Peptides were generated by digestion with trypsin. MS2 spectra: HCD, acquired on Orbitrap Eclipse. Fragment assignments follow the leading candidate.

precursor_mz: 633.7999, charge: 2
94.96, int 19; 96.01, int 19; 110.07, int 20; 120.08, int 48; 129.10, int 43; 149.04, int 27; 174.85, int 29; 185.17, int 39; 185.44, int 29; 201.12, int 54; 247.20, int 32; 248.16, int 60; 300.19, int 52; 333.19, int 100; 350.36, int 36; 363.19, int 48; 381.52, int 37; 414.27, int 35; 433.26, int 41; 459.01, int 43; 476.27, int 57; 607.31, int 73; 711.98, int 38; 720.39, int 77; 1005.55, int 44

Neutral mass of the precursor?
A neutral mass of 1265.585 Da follows from (m/z − 1.00728) × 2.

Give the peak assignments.
* 720.39 = y6
* 607.31 = y5
* 248.16 = y2
* 476.27 = y4
* 363.19 = y3
* 129.10 = y1-H2O

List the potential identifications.
EDSSQLMLDTK [high]

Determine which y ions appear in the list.
y2, y3, y4, y5 and y6.